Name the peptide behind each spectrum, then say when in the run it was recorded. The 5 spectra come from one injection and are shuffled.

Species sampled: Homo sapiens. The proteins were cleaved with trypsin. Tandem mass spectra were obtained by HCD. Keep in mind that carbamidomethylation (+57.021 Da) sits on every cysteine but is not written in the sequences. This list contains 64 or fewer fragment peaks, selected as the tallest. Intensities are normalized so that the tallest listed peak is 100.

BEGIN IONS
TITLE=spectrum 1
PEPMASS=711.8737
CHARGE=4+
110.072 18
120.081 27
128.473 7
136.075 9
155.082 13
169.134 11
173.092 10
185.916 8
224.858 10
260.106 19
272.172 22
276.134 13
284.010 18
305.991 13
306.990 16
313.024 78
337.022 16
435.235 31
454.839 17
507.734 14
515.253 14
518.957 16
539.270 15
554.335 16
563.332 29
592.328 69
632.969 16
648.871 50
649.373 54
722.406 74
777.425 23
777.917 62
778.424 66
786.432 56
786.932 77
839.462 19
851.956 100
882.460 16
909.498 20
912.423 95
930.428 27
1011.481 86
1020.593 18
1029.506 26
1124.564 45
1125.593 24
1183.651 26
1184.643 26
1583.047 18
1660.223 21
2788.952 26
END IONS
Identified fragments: 120.081 (imm. F); 136.075 (imm. Y); 173.092 (a2); 260.106 (int MQ); 272.172 (y2); 276.134 (int QF); 435.235 (y3); 515.253 (b9++); 563.332 (y4); 592.328 (y9++); 648.871 (y10++); 649.373 (y10++ M+1); 722.406 (y11++); 777.425 (y12-H2O++); 777.917 (y12-NH3++); 778.424 (y12-NH3++ M+1); 786.432 (y12++); 786.932 (y12++ M+1); 851.956 (y13++); 912.423 (b8-H2O); 930.428 (b8); 1011.481 (b9-H2O); 1020.593 (y8); 1029.506 (b9); 1124.564 (b10-H2O); 1183.651 (y9)
Proposed sequence: EAEARPFEVLMQFLYTDKIKYPR
Assignment confidence: high, 99%
Elution time: 58.5 minutes

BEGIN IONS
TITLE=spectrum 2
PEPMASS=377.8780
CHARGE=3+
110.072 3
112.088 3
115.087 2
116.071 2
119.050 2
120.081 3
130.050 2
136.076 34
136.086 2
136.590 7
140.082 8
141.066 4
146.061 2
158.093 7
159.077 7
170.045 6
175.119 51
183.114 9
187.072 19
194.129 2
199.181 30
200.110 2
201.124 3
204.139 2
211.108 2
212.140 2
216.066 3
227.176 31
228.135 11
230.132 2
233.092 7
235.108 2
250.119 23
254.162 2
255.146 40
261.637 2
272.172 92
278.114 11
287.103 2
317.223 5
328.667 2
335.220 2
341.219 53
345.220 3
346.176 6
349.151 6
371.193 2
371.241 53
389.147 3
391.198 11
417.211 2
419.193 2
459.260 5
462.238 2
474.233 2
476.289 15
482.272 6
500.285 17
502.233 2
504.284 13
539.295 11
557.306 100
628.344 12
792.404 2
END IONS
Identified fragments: 112.088 (imm. R-NH3); 136.076 (imm. Y); 136.590 (y2++); 158.093 (y1-NH3); 159.077 (int GE-CO); 175.119 (y1); 187.072 (int GE); 199.181 (a2); 227.176 (b2); 228.135 (int LN); 235.108 (int YA); 250.119 (int NY-CO); 254.162 (y2-H2O); 255.146 (y2-NH3); 272.172 (y2); 278.114 (int NY); 341.219 (b3); 349.151 (int NYA); 371.241 (y3); 391.198 (int LNY); 462.238 (int LNYA); 476.289 (a4); 482.272 (y4-H2O); 500.285 (y4); 504.284 (b4); 539.295 (y5-H2O); 557.306 (y5); 628.344 (y6)
Proposed sequence: LLNYAGEVPR
Assignment confidence: high, 99%
Elution time: 36.6 minutes

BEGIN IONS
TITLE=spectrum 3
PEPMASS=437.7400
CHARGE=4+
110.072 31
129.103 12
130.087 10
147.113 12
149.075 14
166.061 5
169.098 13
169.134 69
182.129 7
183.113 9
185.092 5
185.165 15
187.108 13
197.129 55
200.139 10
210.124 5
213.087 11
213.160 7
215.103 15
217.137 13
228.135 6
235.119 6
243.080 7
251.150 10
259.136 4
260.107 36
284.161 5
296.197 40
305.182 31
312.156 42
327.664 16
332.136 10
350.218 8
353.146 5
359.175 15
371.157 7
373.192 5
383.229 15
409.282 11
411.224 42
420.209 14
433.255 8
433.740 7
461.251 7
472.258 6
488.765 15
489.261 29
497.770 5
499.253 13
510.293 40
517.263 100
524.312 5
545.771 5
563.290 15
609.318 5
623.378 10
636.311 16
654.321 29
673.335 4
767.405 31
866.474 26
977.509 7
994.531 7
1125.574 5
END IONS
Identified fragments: 110.072 (imm. H); 129.103 (y1-H2O); 130.087 (y1-NH3); 147.113 (y1); 169.134 (int PV-CO); 185.092 (int DP-CO); 185.165 (int VI-CO); 187.108 (a2); 197.129 (int PV); 200.139 (int QV-CO); 213.087 (int DP); 213.160 (int VI); 215.103 (b2); 228.135 (int QV); 235.119 (int HP); 251.150 (int IH); 259.136 (y5++); 260.107 (int MQ); 284.161 (a3); 296.197 (int PVV); 305.182 (y3); 312.156 (b3); 327.664 (y6++); 350.218 (int VIH); 359.175 (int MQV); 371.157 (int PDGT); 373.192 (int IMQ); 383.229 (a4); 409.282 (int PVVI); 411.224 (b4); 420.209 (y4); 433.740 (y8++); 472.258 (int VIMQ); 488.765 (y9-H2O++); 489.261 (y9-NH3++); 497.770 (y9++); 499.253 (y5-H2O); 510.293 (b5); 517.263 (y5); 563.290 (y10++); 623.378 (b6); 636.311 (y6-H2O); 654.321 (y6); 767.405 (y7); 866.474 (y8); 977.509 (y9-NH3); 994.531 (y9); 1125.574 (y10)
Proposed sequence: VDPVVIMQVIHPDGTK
Assignment confidence: high, 99%
Elution time: 46.7 minutes

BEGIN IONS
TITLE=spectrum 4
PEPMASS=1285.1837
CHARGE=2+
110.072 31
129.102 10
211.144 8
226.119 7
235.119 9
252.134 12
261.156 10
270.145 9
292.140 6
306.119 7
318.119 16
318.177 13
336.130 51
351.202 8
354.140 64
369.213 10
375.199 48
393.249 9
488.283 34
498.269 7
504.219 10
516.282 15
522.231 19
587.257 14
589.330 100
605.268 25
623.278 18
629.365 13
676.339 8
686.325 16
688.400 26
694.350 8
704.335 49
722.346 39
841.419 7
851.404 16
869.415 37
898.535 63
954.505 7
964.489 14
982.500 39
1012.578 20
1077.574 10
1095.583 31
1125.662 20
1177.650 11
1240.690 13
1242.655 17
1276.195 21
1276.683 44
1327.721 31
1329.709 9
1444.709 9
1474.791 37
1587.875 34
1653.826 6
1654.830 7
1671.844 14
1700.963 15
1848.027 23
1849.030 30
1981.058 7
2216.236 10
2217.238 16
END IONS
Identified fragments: 110.072 (imm. H); 129.102 (y1-H2O); 211.144 (int PL); 235.119 (int HP); 252.134 (int PAT-H2O); 261.156 (y2); 270.145 (int PAT); 318.177 (y3); 336.130 (b3-H2O); 354.140 (b3); 369.213 (int PATV); 375.199 (y4); 488.283 (y5); 504.219 (b5-H2O); 516.282 (int PATVF); 522.231 (b5); 589.330 (y6); 605.268 (b6-H2O); 623.278 (b6); 629.365 (int PATVFI); 688.400 (y7); 694.350 (a7); 704.335 (b7-H2O); 722.346 (b7); 841.419 (a8); 851.404 (b8-H2O); 869.415 (b8); 898.535 (y9); 954.505 (a9); 964.489 (b9-H2O); 982.500 (b9); 1012.578 (y10); 1077.574 (b10-H2O); 1095.583 (b10); 1125.662 (y11); 1240.690 (y12); 1242.655 (b11); 1276.683 (precursor-NH3++); 1327.721 (y13); 1444.709 (b13); 1474.791 (y14); 1587.875 (y15); 1653.826 (b15-H2O); 1654.830 (b15-H2O M+1); 1671.844 (b15); 1700.963 (y16); 1848.027 (y17); 1849.030 (y17 M+1); 1981.058 (b18); 2216.236 (y21); 2217.238 (y21 M+1)
Proposed sequence: ESHPATVFILFSDLNPLVTLGGNK
Assignment confidence: high, 99%
Elution time: 59.4 minutes

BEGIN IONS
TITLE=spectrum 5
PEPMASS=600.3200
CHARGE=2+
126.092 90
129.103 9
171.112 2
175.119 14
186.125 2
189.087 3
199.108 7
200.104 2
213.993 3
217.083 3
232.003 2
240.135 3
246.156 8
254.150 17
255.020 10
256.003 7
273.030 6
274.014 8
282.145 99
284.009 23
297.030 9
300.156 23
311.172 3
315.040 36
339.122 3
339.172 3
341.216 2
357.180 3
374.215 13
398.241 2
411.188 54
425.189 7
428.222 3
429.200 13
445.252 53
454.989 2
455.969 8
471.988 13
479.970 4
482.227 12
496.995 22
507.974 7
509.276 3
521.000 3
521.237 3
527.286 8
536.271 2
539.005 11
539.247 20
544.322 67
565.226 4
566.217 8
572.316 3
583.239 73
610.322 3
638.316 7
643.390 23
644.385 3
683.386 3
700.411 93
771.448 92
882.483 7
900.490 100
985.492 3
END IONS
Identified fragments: 171.112 (int VA); 175.119 (y1); 200.104 (int AQ); 246.156 (y2); 282.145 (b2-H2O); 300.156 (b2); 357.180 (int EAGV); 374.215 (y3); 398.241 (int VVAQ); 411.188 (b3-H2O); 428.222 (y4-NH3); 429.200 (b3); 445.252 (y4); 482.227 (b4-H2O); 539.247 (b5-H2O); 544.322 (y5); 638.316 (b6-H2O); 643.390 (y6); 683.386 (y7-NH3); 700.411 (y7); 771.448 (y8); 882.483 (y9-H2O); 900.490 (y9)
Proposed sequence: (ac)-EKEAGVVAQAR
Assignment confidence: fairly high, 85%
Next best: EK(ac)EAGVVAQAR, very low, 10%
These differ only in where the modification sits.
Elution time: 27.9 minutes